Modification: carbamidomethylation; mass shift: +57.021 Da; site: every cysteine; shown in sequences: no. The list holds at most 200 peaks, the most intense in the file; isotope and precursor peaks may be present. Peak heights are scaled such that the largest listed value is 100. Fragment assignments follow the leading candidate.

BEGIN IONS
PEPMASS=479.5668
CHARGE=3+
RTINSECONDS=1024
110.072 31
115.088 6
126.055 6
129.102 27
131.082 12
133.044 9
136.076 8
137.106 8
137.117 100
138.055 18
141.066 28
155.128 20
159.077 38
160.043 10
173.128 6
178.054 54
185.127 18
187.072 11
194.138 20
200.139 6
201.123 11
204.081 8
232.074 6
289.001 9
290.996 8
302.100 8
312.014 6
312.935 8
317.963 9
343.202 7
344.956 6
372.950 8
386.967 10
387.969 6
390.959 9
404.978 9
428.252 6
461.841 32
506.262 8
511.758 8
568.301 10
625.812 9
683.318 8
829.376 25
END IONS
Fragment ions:
y1 +K[Label:13C(6)15N(2)]	155.128
y3 +ST	343.202
y8	829.376
y10²⁺ +GK[Label:13C(6)15N(2)]	511.758
y11²⁺ +L	568.301
y12²⁺ +D	625.812
y13²⁺ +D	683.318
b2 +AD	187.072
b3 +D	302.100
y1-H2O	137.117
a2	159.077
Top hit: ADDLGK[Label:13C(6)15N(2)]GGNEESTK[Label:13C(6)15N(2)]
Conf.: 0.99
Mods: a heavy SILAC label on K6 and a heavy SILAC label on K14
Precursor mass error: +1.7 ppm
Matched intensity: 36%
Cleavages seen: 7 of 13
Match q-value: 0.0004

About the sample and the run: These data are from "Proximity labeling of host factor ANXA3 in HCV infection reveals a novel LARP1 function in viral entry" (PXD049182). SILAC-labeled Huh7.5 cells, biotin labeling, streptavidin pull-down of mixed light/heavy lysates, SDS-PAGE and in-gel trypsin digestion; nanoAcquity C18 60 min gradient, Q Exactive DDA top15 HCD. Sample conditions: organism: Homo sapiens; hepatitis C virus; strain: Huh7.5; material: cell lysate streptavidin pull-down; extract: biotinylated proteins, streptavidin enrichment, in-gel trypsin digest. The peptides result from digestion with trypsin. Spectra were recorded on Q Exactive using HCD fragmentation.